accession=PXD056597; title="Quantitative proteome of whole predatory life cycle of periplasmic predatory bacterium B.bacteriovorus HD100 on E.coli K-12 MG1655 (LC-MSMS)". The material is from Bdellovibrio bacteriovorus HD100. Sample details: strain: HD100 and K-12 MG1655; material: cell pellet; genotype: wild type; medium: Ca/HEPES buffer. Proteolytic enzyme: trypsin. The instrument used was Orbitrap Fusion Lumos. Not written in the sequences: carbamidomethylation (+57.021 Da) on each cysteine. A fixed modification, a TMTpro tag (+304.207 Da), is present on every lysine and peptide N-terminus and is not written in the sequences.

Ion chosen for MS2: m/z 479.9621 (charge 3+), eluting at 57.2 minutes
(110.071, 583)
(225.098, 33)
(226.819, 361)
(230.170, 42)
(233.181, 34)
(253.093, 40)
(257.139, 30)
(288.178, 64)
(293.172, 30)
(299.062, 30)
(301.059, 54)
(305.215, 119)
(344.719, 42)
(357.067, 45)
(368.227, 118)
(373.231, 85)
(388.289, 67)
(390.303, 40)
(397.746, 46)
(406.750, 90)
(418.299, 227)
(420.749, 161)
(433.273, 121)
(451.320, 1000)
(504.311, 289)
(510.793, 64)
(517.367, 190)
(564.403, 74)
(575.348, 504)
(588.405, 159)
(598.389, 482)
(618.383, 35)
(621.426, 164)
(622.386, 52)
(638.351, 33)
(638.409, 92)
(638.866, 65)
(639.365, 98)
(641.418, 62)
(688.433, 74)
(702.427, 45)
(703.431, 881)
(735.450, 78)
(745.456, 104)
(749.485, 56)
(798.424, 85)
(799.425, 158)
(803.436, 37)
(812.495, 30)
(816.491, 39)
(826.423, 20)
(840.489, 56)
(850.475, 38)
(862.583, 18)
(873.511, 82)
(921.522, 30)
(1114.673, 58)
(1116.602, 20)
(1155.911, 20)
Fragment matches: 110.071 [H immonium] | 225.098 [int. DH-CO] | 253.093 [int. DH] | 305.215 [whole tag] | 368.227 [y3++] | 390.303 [a1] | 418.299 [b1] | 420.749 [b5++] | 451.320 [y1] | 510.793 [y6++] | 517.367 [b2] | 588.405 [b3] | 598.389 [y2] | 703.431 [b4] | 735.450 [y3] | 812.495 [a5] | 840.489 [b5] | 850.475 [y4]
Best hit: LVADHFK
Reliability: 99%
Calculated monoisotopic mass: 1436.8637 Da
Precursor error: +0.5 ppm
Bond coverage: 6 of 6
Species: Bdellovibrio bacteriovorus
Order taken from the database: none
Looks chimeric with: QAALGAGLK (3+), giving 504.311 [b2] | 564.403 [y2] | 575.348 [b3] | 621.426 [y3] | 688.433 [b4] | 745.456 [b5] | 749.485 [y5] | 816.491 [b6] | 873.511 [b7]